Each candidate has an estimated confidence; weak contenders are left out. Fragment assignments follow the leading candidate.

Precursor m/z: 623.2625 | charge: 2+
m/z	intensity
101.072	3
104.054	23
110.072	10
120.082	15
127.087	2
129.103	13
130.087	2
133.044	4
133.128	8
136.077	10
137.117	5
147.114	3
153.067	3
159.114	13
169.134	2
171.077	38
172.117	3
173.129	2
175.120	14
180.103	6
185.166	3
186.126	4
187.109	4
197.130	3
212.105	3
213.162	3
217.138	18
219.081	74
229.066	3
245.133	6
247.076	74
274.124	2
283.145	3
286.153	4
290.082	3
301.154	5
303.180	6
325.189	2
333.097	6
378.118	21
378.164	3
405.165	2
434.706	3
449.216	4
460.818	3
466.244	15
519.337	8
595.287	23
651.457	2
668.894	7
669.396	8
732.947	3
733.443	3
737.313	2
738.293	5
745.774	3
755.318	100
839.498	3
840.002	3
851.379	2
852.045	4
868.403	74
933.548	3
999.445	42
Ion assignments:
755.318 y5+
219.081 a2+
868.403 y6+
247.076 b2+
999.445 y7+
104.054 imm(M)
595.287 y4+
378.118 b3+
217.138 int ML-CO
466.244 y3+
175.120 y1+
136.077 imm(Y)
303.180 y2+
245.133 int ML
738.293 y5-NH3+
286.153 y2-NH3+
133.044 imm(C(cam))
449.216 y3-NH3+
290.082 int C[+57.0215]E
434.706 y6++
229.066 b2-H2O+
378.164 y5++
101.072 imm(Q)
274.124 int LC[+57.0215]
405.165 int MLC[+57.0215]
851.379 y6-NH3+
737.313 y5-H2O+
Peptide call: DMMLC[+57.0215]EYQR (99%)
Molecular formula: C50H80N14O17S3
Monoisotopic mass: 1244.4988 Da
Error: +9.3 ppm
Taxon: Homo sapiens
Observed mass: 1244.510 Da
Order not fixed by the main ion series: D1-M2

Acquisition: The material is from Homo sapiens. Recorded for this sample: extract: whole proteome; method: triplex SILAC (light/medium/heavy), basic reversed-phase fractionation, Q Exactive; silac mix: light DMSO, medium lenalidomide 1 uM, heavy lenalidomide 10 uM; fraction: 16. Fragmentation technique: HCD.